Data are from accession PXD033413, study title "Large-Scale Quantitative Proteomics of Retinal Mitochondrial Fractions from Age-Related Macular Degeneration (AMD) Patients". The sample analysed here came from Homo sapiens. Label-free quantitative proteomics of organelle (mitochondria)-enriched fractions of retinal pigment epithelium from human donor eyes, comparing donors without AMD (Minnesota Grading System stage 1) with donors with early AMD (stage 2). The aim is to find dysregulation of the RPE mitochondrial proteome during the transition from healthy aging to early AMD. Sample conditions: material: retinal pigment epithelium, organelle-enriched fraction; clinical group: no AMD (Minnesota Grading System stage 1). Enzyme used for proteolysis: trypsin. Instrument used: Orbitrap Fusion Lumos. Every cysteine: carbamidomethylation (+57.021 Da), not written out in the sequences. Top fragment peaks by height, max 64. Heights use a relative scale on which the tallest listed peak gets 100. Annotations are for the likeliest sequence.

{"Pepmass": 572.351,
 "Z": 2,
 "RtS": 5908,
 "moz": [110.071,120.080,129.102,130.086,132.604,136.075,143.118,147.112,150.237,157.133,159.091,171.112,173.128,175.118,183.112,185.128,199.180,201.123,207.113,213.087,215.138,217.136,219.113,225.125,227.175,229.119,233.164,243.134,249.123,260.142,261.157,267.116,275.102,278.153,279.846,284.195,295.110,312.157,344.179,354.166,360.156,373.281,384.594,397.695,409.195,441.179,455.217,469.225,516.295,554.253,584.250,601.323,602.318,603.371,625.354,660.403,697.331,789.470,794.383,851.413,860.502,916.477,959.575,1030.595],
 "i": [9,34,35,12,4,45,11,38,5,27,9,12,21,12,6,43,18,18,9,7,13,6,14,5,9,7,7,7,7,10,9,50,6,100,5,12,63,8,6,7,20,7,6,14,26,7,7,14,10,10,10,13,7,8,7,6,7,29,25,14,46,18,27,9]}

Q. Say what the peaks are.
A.
147.11 → y1
373.28 → y3
603.37 → y5
789.47 → y7
860.50 → y8
959.58 → y9
185.13 → b2
284.20 → b3
129.10 → y1-H2O
130.09 → y1-NH3
157.13 → a2
344.18 → internal TEI

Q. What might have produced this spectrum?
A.
  LAVASVTEILK, confident, 99%

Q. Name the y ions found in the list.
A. y1, y3, y5, y7, y8 and y9.

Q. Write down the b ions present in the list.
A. b2 and b3.